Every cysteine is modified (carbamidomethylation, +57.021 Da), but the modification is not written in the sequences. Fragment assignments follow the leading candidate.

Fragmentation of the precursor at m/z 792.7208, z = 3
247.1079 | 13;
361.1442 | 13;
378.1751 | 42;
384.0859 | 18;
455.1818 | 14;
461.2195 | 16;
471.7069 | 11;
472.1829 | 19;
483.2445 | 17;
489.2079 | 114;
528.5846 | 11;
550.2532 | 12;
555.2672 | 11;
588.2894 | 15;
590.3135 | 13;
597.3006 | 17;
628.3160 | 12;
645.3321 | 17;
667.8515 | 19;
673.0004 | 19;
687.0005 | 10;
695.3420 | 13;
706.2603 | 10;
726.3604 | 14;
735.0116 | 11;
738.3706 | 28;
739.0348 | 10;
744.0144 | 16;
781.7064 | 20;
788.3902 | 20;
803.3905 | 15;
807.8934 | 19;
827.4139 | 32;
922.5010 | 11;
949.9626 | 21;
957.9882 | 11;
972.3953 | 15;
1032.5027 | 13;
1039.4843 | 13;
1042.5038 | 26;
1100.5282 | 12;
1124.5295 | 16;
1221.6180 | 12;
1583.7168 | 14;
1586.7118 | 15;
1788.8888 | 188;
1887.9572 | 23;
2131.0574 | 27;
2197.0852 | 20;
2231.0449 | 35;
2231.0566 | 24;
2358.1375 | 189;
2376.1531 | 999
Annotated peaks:
| m/z | ion |
|---|---|
| 726.3604 | y6 |
| 827.4139 | y7 +T |
| 1221.6180 | y11 |
| 667.8515 | y12++ +L |
| 1788.8888 | y16 |
| 1887.9572 | y17 +V |
| 247.1079 | b2 +(+26)-YG |
| 361.1442 | b3 +N |
| 489.2079 | b4 +Q |
| 472.1829 | b4-NH3 |
| 2376.1531 | p |
Match: (+26)-YGNQVSEHTLGTVHTHSAHFK
Match confidence: outside chance

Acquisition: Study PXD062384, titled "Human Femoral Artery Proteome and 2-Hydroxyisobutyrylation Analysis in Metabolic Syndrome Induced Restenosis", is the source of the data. This one is from Homo sapiens. Proteolysis: trypsin. Acquisition instrument: timsTOF Pro. Where isotope peaks gave a fragment's charge, it was converted to its singly charged m/z.